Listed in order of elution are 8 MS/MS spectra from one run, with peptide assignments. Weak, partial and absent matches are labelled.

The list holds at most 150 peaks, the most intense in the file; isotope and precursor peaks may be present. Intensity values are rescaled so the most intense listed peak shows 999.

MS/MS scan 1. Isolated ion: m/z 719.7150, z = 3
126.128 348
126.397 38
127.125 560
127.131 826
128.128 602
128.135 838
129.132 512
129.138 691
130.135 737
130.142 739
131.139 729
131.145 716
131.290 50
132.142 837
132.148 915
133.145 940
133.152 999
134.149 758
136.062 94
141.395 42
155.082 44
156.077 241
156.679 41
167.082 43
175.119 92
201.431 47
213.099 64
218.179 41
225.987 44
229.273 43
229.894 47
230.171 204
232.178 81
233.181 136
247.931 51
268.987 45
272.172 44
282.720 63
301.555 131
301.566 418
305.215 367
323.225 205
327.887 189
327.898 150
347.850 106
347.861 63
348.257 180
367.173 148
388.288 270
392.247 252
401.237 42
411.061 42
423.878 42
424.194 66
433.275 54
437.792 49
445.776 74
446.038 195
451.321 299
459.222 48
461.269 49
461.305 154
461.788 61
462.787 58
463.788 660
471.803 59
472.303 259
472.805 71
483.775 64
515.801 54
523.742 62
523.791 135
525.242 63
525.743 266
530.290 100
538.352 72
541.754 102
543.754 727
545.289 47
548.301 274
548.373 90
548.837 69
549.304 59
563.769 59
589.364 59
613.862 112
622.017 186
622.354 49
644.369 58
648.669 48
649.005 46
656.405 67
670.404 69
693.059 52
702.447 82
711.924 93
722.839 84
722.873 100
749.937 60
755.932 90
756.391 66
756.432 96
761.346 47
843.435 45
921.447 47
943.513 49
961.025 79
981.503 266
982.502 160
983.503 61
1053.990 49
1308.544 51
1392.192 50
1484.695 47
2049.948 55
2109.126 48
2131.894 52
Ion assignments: 126.13 [tag reporter], 127.13 [tag reporter], 127.13 [tag reporter], 128.13 [tag reporter], 128.14 [tag reporter], 129.13 [tag reporter], 129.14 [tag reporter], 130.14 [tag reporter], 130.14 [tag reporter], 131.14 [tag reporter], 131.15 [tag reporter], 132.14 [tag reporter], 132.15 [tag reporter], 133.15 [tag reporter], 133.15 [tag reporter], 134.15 [tag reporter], 305.22 [cleaved tag], 392.25 [b1+], 451.32 [y1+], 461.27 [b2-H2O+], 538.35 [y2+], 548.30 [b3-H3PO4+], 549.30 [b3-H3PO4+ isotope], 755.93 [y8++], 756.39 [y4+], 756.43 [y8++ isotope], 981.50 [y6+], 982.50 [y6+ isotope], 983.50 [y6+ 2nd isotope]
What it could be:
- [+304.2071]-SSS[+79.9663]PK[+304.2071]PQGC[+58.0055]SK[+304.2071] selected as M+1 - 60%
- [+304.2071]-SS[+79.9663]SPK[+304.2071]PQGC[+58.0055]SK[+304.2071] selected as M+1 - 30%
The site of the modification is ambiguous.

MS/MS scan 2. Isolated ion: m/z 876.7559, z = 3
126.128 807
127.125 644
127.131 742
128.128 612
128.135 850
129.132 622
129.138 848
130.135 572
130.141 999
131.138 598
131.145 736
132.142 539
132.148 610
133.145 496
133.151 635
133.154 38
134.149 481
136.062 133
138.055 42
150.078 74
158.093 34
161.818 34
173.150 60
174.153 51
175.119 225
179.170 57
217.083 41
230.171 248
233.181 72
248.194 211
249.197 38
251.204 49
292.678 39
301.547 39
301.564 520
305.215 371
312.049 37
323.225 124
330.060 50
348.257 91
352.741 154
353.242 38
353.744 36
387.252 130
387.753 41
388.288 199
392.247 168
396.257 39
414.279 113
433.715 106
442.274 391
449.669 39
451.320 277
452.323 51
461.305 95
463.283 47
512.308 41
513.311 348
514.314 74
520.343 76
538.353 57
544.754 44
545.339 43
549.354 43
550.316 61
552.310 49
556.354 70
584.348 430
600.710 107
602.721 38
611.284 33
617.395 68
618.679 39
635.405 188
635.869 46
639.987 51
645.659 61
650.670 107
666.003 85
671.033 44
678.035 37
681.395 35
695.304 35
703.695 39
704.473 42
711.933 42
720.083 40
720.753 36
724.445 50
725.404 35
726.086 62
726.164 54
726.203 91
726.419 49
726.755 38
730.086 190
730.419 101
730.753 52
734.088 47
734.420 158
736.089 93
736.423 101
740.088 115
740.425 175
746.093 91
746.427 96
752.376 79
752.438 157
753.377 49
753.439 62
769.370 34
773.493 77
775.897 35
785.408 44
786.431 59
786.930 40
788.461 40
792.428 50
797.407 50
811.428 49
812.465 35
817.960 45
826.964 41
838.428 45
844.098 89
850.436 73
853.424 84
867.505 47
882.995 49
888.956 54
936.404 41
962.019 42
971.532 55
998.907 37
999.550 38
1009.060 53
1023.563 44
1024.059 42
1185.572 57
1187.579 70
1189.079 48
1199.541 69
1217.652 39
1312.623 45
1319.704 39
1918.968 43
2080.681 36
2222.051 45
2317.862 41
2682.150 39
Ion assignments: 126.13 [tag reporter], 127.13 [tag reporter], 127.13 [tag reporter], 128.13 [tag reporter], 128.14 [tag reporter], 129.13 [tag reporter], 129.14 [tag reporter], 130.14 [tag reporter], 130.14 [tag reporter], 131.14 [tag reporter], 131.15 [tag reporter], 132.14 [tag reporter], 132.15 [tag reporter], 133.15 [tag reporter], 133.15 [tag reporter], 133.15 [tag reporter], 134.15 [tag reporter], 158.09 [y1-NH3+], 175.12 [y1+], 305.22 [cleaved tag], 352.74 [y3++], 353.24 [y3++ isotope], 353.74 [y3++ 2nd isotope], 387.25 [y4-H3PO4++], 387.75 [y4-H3PO4++ isotope], 392.25 [b1+], 463.28 [b2+], 550.32 [b3+], 552.31 [y7-H3PO4++], 704.47 [y3+], 752.38 [b5+], 753.38 [b5+ isotope], 773.49 [y4-H3PO4+], 838.43 [y12-H3PO4++], 853.42 [b6+], 888.96 [y13-H3PO4++], 1217.65 [y8-H3PO4+]
What it could be:
- [TMTpro]-SASSDTSEELNSQDS[Phospho]PK[TMTpro]R selected as M+2 - 75%

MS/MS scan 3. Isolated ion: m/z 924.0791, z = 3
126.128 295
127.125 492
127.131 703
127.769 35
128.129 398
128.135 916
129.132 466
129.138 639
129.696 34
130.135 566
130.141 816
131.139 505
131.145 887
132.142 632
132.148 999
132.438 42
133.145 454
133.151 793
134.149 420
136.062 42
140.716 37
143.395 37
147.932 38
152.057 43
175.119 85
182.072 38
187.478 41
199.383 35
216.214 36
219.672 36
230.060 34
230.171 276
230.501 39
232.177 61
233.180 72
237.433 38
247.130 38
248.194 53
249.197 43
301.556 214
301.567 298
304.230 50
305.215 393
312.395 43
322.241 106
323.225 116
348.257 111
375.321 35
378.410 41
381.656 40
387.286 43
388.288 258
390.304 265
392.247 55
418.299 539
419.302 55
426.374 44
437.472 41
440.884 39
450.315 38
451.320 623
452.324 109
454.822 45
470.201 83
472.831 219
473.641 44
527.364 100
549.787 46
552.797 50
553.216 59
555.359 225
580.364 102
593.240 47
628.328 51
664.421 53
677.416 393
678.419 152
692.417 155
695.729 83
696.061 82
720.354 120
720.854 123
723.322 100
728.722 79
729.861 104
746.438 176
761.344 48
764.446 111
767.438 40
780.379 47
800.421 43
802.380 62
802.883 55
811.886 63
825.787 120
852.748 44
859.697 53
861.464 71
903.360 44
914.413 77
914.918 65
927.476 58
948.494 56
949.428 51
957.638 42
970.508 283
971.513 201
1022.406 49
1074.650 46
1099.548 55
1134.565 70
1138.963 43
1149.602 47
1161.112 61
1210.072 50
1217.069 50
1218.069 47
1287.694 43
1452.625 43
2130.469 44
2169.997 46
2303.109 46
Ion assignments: 126.13 [tag reporter], 127.13 [tag reporter], 127.13 [tag reporter], 128.13 [tag reporter], 128.14 [tag reporter], 129.13 [tag reporter], 129.14 [tag reporter], 130.14 [tag reporter], 130.14 [tag reporter], 131.14 [tag reporter], 131.15 [tag reporter], 132.14 [tag reporter], 132.15 [tag reporter], 133.15 [tag reporter], 133.15 [tag reporter], 134.15 [tag reporter], 305.22 [cleaved tag], 390.30 [a1+], 418.30 [b1+], 419.30 [b1+ isotope], 451.32 [y1+], 452.32 [y1+ isotope], 527.36 [a2+], 553.22 [internal HHYD], 555.36 [b2+], 580.36 [y2+], 628.33 [b7++], 664.42 [a3+], 677.42 [y3+], 678.42 [y3+ isotope], 692.42 [b3+], 720.35 [b9-H3PO4++], 720.85 [b9-H3PO4++ isotope], 746.44 [y4-H3PO4+], 861.46 [y5-H3PO4+], 914.41 [b13-H3PO4++], 914.92 [b13-H3PO4++ isotope], 948.49 [y6-H3PO4+], 970.51 [b5+], 971.51 [b5+ isotope], 1099.55 [b6+], 1134.57 [y8-H3PO4+]
What it could be:
- [TMTpro]-LHHYDERS[Phospho]DGESDS[Phospho]PEK[TMTpro] selected as M+1 - 90%
- [TMTpro]-LHHYDERS[Phospho]DGES[Phospho]DSPEK[TMTpro] selected as M+1 - 5%
The site of the modification is ambiguous.
Modified residues: a TMTpro tag on the N-terminus, phosphorylation on S8, phosphorylation on S14 and a TMTpro tag on K17

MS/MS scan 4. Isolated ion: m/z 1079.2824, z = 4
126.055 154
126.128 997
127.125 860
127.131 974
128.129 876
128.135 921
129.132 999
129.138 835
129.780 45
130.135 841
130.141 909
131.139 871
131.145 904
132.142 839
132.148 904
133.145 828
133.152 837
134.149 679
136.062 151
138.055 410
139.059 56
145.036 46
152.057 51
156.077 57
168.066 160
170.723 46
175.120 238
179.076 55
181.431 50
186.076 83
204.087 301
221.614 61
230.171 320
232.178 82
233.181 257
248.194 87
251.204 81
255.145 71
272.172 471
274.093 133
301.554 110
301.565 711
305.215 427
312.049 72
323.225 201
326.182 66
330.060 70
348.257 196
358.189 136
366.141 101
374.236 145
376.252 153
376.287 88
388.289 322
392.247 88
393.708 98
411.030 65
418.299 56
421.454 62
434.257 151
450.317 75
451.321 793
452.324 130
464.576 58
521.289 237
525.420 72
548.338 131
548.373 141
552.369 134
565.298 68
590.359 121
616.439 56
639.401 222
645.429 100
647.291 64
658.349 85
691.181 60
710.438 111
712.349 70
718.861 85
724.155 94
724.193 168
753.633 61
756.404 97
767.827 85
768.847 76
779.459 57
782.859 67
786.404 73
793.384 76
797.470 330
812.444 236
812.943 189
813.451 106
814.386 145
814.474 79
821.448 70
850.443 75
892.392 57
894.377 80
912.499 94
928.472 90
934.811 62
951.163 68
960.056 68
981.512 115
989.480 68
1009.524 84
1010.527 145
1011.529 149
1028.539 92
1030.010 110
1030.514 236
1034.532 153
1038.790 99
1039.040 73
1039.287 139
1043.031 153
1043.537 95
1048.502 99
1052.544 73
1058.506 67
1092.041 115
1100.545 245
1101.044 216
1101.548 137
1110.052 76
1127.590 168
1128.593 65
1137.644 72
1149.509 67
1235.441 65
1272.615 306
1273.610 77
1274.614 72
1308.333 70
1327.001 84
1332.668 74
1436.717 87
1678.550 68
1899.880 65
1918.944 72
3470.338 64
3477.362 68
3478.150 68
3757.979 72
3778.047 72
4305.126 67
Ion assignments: 126.13 [tag reporter], 127.13 [tag reporter], 127.13 [tag reporter], 128.13 [tag reporter], 128.14 [tag reporter], 129.13 [tag reporter], 129.14 [tag reporter], 130.14 [tag reporter], 130.14 [tag reporter], 131.14 [tag reporter], 131.15 [tag reporter], 132.14 [tag reporter], 132.15 [tag reporter], 133.15 [tag reporter], 133.15 [tag reporter], 134.15 [tag reporter], 305.22 [cleaved tag], 434.26 [b1+], 451.32 [y1+], 452.32 [y1+ isotope], 552.37 [y2+], 590.36 [b2+], 639.40 [y3+], 710.44 [y4+], 718.86 [y11++], 779.46 [y5-H2O+], 786.40 [b13-H3PO4++], 797.47 [y5+], 912.50 [y6+], 1043.03 [b17-H3PO4++], 1043.54 [b17-H3PO4++ isotope], 1127.59 [y8+], 1128.59 [y8+ isotope], 1272.62 [b10-H3PO4+], 1273.61 [b10-H3PO4+ isotope], 1274.61 [b10-H3PO4+ 2nd isotope], 1436.72 [y11+]
What it could be:
- [TMTpro]-ERPGS[Phospho]TGEGDLVSLREN[Deamidated]DM[Oxidation]K[TMTpro]PPDNTDSASTK[TMTpro] selected as M+1 - 90%
Modified residues: a TMTpro tag on the N-terminus, phosphorylation on S5, deamidation on N17, oxidation on M19, a TMTpro tag on K20 and a TMTpro tag on K31

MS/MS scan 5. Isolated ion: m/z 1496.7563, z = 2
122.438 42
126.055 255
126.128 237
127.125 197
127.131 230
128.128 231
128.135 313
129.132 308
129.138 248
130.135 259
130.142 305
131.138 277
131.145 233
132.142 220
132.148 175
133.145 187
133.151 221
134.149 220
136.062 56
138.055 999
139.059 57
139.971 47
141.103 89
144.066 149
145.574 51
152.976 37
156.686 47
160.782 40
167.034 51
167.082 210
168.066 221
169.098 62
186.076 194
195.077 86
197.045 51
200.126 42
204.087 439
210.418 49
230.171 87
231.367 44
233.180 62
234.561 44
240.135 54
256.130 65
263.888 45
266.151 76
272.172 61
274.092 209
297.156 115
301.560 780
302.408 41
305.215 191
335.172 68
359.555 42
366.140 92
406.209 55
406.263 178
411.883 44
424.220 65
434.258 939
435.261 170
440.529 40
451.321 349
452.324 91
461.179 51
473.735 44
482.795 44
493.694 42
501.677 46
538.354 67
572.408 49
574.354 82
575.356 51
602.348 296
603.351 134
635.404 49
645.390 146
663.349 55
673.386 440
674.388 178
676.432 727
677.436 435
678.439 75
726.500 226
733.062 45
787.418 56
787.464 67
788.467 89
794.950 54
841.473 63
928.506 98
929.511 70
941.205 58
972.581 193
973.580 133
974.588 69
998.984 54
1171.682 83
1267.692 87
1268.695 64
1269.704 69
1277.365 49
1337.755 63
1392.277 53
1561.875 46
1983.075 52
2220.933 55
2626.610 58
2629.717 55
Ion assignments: 126.13 [tag reporter], 127.13 [tag reporter], 127.13 [tag reporter], 128.13 [tag reporter], 128.14 [tag reporter], 129.13 [tag reporter], 129.14 [tag reporter], 130.14 [tag reporter], 130.14 [tag reporter], 131.14 [tag reporter], 131.15 [tag reporter], 132.14 [tag reporter], 132.15 [tag reporter], 133.15 [tag reporter], 133.15 [tag reporter], 134.15 [tag reporter], 240.14 [internal PAA], 256.13 [internal PAS], 266.15 [internal PAP], 297.16 [internal PAQ], 305.22 [cleaved tag], 406.26 [a1+], 424.22 [internal PASPA], 434.26 [b1+], 435.26 [b1+ isotope], 451.32 [y1+], 452.32 [y1+ isotope], 461.18 [internal PVPS[Phospho]], 574.35 [a3+], 575.36 [a3+ isotope], 602.35 [b3+], 603.35 [b3+ isotope], 645.39 [a4+], 673.39 [b4+], 674.39 [b4+ isotope], 676.43 [y3+], 677.44 [y3+ isotope], 678.44 [y3+ 2nd isotope], 787.46 [y4-NH3+], 788.47 [y4-NH3+ isotope], 841.47 [b6+], 928.51 [b7+], 929.51 [b7+ isotope], 972.58 [y6+], 973.58 [y6+ isotope], 974.59 [y6+ 2nd isotope]
What it could be:
- [TMTpro]-EPAAPASPAPSPVPS[Phospho]PT[Phospho]PAQPQK[TMTpro] selected as M+2 - 40%
- [TMTpro]-EPAAPASPAPS[Phospho]PVPSPT[Phospho]PAQPQK[TMTpro] selected as M+2 - 25%
- [TMTpro]-EPAAPASPAPS[Phospho]PVPS[Phospho]PTPAQPQK[TMTpro] selected as M+2 - 10%
- [TMTpro]-EPAAPAS[Phospho]PAPSPVPSPT[Phospho]PAQPQK[TMTpro] selected as M+2 - 5%
The site of the modification is ambiguous.

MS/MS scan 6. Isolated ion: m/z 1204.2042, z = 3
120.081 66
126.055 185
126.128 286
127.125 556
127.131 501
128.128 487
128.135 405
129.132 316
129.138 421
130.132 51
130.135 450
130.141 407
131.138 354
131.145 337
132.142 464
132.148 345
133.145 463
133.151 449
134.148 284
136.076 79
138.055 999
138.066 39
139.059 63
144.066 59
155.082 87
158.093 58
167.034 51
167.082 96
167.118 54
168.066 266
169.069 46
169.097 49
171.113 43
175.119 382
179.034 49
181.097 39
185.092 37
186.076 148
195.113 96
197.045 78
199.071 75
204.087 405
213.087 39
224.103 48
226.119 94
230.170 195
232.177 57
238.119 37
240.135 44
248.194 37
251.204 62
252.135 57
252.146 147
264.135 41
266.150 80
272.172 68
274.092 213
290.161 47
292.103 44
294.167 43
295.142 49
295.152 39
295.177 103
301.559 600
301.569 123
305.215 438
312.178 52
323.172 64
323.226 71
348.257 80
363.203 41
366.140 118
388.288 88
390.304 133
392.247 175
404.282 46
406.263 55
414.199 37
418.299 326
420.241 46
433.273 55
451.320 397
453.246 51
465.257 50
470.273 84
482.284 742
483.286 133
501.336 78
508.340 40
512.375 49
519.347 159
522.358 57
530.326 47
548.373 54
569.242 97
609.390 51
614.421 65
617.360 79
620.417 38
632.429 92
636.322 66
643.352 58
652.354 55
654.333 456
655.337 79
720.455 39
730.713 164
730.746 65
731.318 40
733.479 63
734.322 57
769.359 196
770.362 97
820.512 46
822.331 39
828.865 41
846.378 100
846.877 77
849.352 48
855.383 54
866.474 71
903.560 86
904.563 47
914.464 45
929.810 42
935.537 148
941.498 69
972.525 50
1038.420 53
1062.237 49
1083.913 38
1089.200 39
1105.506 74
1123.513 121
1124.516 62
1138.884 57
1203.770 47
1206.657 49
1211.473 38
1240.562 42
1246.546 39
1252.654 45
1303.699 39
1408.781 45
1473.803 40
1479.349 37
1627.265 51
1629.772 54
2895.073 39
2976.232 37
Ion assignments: 126.13 [tag reporter], 127.13 [tag reporter], 127.13 [tag reporter], 128.13 [tag reporter], 128.14 [tag reporter], 129.13 [tag reporter], 129.14 [tag reporter], 130.13 [tag reporter], 130.14 [tag reporter], 130.14 [tag reporter], 131.14 [tag reporter], 131.15 [tag reporter], 132.14 [tag reporter], 132.15 [tag reporter], 133.15 [tag reporter], 133.15 [tag reporter], 134.15 [tag reporter], 158.09 [y1-NH3+], 175.12 [y1+], 294.17 [y2-H2O+], 295.15 [y2-NH3+], 305.22 [cleaved tag], 312.18 [y2+], 390.30 [a1+], 418.30 [b1+], 465.26 [y4-NH3+], 482.28 [y4+], 483.29 [y4+ isotope], 501.34 [b2-H2O+], 519.35 [b2+], 614.42 [b3-H2O+], 632.43 [b3+], 636.32 [y6-H2O+], 654.33 [y6+], 655.34 [y6+ isotope], 733.48 [b4+], 769.36 [y7+], 770.36 [y7+ isotope], 820.51 [b5+], 855.38 [y17-H3PO4++], 935.54 [b6+], 1123.51 [y11-H3PO4+], 1124.52 [y11-H3PO4+ isotope]
What it could be:
- [TMTpro]-LTLTSDES[Phospho]TLIEDGNGRSDGS[Phospho]LDDGDGIHR selected as M+1 - 55%
- [TMTpro]-LTLTSDEST[Phospho]LIEDGNGRSDGS[Phospho]LDDGDGIHR selected as M+1 - 20%
- [TMTpro]-LTLTSDESTLIEDGNGRS[Phospho]DGS[Phospho]LDDGDGIHR selected as M+1 - 10%
The site of the modification is ambiguous.

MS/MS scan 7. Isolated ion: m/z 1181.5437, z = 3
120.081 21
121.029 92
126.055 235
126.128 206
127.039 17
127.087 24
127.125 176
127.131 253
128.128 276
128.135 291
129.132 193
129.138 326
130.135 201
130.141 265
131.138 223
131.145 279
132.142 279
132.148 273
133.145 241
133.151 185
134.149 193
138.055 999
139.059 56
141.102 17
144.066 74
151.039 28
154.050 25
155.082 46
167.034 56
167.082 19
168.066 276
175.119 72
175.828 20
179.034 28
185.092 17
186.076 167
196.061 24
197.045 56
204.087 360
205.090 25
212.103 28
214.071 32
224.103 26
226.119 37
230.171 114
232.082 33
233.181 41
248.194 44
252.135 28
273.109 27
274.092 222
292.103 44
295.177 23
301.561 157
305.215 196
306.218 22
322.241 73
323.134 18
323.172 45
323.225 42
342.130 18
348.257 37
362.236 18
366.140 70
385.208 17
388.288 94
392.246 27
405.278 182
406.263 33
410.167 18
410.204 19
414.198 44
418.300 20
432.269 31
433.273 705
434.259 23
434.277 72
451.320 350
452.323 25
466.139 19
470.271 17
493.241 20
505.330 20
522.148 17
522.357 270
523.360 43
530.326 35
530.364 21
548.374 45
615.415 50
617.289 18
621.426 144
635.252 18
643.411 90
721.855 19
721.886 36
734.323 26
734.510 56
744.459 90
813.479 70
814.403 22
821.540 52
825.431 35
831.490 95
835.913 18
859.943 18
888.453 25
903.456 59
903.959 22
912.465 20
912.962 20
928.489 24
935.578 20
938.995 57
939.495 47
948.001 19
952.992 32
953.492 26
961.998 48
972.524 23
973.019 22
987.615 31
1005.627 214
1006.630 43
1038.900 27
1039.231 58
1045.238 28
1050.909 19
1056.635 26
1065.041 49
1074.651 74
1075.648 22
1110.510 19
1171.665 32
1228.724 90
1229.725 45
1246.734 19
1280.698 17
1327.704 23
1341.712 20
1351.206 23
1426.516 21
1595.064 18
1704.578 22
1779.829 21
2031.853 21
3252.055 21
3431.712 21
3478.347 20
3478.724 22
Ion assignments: 126.13 [tag reporter], 127.13 [tag reporter], 127.13 [tag reporter], 128.13 [tag reporter], 128.14 [tag reporter], 129.13 [tag reporter], 129.14 [tag reporter], 130.14 [tag reporter], 130.14 [tag reporter], 131.14 [tag reporter], 131.15 [tag reporter], 132.14 [tag reporter], 132.15 [tag reporter], 133.15 [tag reporter], 133.15 [tag reporter], 134.15 [tag reporter], 305.22 [cleaved tag], 306.22 [cleaved tag isotope], 385.21 [internal PSSI], 405.28 [a1+], 433.27 [b1+], 434.28 [b1+ isotope], 451.32 [y1+], 452.32 [y1+ isotope], 505.33 [y2-NH3+], 522.36 [y2+], 523.36 [y2+ isotope], 530.33 [b2+], 615.42 [a3+], 621.43 [y3+], 643.41 [b3+], 734.51 [y4+], 744.46 [b4+], 813.48 [b5-H2O+], 821.54 [y5+], 831.49 [b5+], 987.62 [y7-H2O+], 1005.63 [y7+], 1006.63 [y7+ isotope], 1050.91 [b16-NH3++], 1074.65 [y8-H3PO4+], 1075.65 [y8-H3PO4+ isotope], 1171.67 [b9+], 1228.72 [y10-H3PO4+], 1229.73 [y10-H3PO4+ isotope]
What it could be:
- [TMTpro]-QPLTSPGSVSS[Phospho]S[Phospho]RDS[Phospho]SVPGS[Phospho]PSSIVAK[TMTpro] - 25%
- [TMTpro]-QPLTSPGSVS[Phospho]SS[Phospho]RDS[Phospho]SVPGS[Phospho]PSSIVAK[TMTpro] - 25%
- [TMTpro]-QPLTSPGSVSS[Phospho]S[Phospho]RDS[Phospho]S[Phospho]VPGSPSSIVAK[TMTpro] - 10%
- [TMTpro]-QPLTSPGSVS[Phospho]SS[Phospho]RDS[Phospho]S[Phospho]VPGSPSSIVAK[TMTpro] - 10%
The site of the modification is ambiguous.

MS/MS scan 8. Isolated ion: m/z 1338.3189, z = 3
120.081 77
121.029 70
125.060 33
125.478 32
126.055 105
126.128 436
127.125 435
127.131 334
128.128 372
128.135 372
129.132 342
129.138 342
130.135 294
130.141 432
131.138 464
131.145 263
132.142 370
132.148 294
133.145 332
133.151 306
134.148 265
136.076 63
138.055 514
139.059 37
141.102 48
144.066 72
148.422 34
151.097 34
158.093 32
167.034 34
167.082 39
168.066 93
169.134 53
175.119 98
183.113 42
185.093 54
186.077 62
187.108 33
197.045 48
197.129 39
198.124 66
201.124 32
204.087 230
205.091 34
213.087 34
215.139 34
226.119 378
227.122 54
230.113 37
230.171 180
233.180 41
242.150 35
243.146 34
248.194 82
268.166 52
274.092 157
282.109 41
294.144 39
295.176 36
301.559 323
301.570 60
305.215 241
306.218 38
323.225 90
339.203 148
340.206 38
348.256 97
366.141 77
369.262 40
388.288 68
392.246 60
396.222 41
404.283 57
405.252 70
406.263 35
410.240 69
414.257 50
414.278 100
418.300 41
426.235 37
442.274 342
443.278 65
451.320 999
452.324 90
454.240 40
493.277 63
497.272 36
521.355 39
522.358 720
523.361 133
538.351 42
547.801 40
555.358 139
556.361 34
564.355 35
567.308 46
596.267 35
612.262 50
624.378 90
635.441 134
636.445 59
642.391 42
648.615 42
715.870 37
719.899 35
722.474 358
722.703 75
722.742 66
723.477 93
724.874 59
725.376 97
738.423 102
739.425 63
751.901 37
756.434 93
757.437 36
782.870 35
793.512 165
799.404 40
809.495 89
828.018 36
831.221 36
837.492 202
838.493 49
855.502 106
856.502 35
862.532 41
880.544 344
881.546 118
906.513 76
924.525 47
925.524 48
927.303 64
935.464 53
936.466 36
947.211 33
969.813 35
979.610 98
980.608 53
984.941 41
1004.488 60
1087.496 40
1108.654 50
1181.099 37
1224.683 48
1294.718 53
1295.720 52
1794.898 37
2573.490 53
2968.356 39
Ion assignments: 126.13 [tag reporter], 127.13 [tag reporter], 127.13 [tag reporter], 128.13 [tag reporter], 128.14 [tag reporter], 129.13 [tag reporter], 129.14 [tag reporter], 130.14 [tag reporter], 130.14 [tag reporter], 131.14 [tag reporter], 131.15 [tag reporter], 132.14 [tag reporter], 132.15 [tag reporter], 133.15 [tag reporter], 133.15 [tag reporter], 134.15 [tag reporter], 167.08 [internal SP-H2O], 183.11 [internal LS-H2O], 185.09 [internal SP], 187.11 [internal VS], 197.13 [internal TL-H2O], 198.12 [internal PQ-CO], 201.12 [internal LS], 215.14 [internal TL], 226.12 [internal PQ], 227.12 [internal PQ isotope], 242.15 [internal QL], 305.22 [cleaved tag], 306.22 [cleaved tag isotope], 339.20 [internal PQL], 340.21 [internal PQL isotope], 410.24 [internal PQLA], 414.28 [a1+], 426.24 [internal SPQL], 442.27 [b1+], 443.28 [b1+ isotope], 451.32 [y1+], 452.32 [y1+ isotope], 522.36 [y2+], 523.36 [y2+ isotope], 555.36 [b2+], 556.36 [b2+ isotope], 624.38 [b3-H2O+], 635.44 [y3+], 636.45 [y3+ isotope], 642.39 [b3+], 722.47 [y4+], 723.48 [y4+ isotope], 738.42 [b4-H2O+], 739.43 [b4-H2O+ isotope], 756.43 [b4+], 757.44 [b4+ isotope], 782.87 [b12-H3PO4++], 793.51 [y5+], 837.49 [b5-H2O+], 838.49 [b5-H2O+ isotope], 855.50 [b5+], 856.50 [b5+ isotope], 862.53 [y6-H2O+], 880.54 [y6+], 881.55 [y6+ isotope], 924.53 [b6-H3PO4+], 925.52 [b6-H3PO4+ isotope], 979.61 [y7+], 980.61 [y7+ isotope], 1004.49 [b6-H2O+], 1108.65 [y8+], 1294.72 [y10+], 1295.72 [y10+ isotope]
What it could be:
- [TMTpro]-HLSNVS[Phospho]S[Phospho]TGSIDMVDSPQLATLADEVSASLAK[TMTpro] selected as M+1 - 25%
- [TMTpro]-HLSNVS[Phospho]STGS[Phospho]IDMVDSPQLATLADEVSASLAK[TMTpro] selected as M+1 - 20%
- [TMTpro]-HLSNVS[Phospho]ST[Phospho]GSIDMVDSPQLATLADEVSASLAK[TMTpro] selected as M+1 - 15%
- [TMTpro]-HLSNVS[Phospho]STGSIDMVDS[Phospho]PQLATLADEVSASLAK[TMTpro] selected as M+1 - 10%
The site of the modification is ambiguous.

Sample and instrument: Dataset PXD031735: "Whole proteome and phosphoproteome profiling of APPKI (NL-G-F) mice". Sample origin: Mus musculus. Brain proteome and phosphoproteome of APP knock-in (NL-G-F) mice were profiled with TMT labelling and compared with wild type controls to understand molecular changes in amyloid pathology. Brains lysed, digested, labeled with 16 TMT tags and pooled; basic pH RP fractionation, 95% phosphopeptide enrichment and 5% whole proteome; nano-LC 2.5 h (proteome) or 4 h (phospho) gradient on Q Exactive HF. Recorded for this sample: material: brain. Enzyme: trypsin. Spectra from Q Exactive HF, fragmentation method HCD.